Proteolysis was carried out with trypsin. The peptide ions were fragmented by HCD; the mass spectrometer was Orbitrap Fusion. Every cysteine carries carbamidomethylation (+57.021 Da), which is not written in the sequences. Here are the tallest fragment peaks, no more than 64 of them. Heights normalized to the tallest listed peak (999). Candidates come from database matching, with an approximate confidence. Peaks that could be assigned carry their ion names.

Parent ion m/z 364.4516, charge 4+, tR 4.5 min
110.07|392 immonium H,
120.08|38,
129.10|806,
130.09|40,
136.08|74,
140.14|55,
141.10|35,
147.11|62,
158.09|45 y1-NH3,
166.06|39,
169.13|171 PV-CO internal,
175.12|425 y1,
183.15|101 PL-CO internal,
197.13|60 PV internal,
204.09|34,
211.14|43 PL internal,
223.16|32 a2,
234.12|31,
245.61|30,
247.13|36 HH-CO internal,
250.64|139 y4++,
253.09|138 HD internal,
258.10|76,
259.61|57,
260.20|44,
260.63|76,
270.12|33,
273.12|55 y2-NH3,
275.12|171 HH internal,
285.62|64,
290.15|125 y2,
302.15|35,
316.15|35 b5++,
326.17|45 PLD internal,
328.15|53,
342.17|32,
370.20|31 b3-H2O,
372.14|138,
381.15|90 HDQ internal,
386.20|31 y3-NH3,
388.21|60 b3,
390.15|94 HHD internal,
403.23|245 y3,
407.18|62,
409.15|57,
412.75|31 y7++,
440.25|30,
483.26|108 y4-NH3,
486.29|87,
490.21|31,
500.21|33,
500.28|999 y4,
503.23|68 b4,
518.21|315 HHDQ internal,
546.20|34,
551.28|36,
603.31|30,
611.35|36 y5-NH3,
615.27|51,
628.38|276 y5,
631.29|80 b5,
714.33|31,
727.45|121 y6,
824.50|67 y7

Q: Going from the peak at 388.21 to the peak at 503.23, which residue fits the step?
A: The observed gap, 115.02, agrees with the residue mass of aspartate (D), 115.03.

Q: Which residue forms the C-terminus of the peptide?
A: The residue is arginine (R).

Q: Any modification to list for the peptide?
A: No modification to report.

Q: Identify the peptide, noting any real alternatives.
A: IHHDQPVKPLDR
Certainty: 99%

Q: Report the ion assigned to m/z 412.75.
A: The peak at m/z 412.75 is assigned to y7++, which represents the last 7 residues (PVKPLDR), charge 2+.

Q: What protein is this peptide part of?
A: UDP-glucuronosyltransferase 2A1 (Ugt2a1, Q80X89), residues 447 to 458 (other genes whose proteins hold it: 4).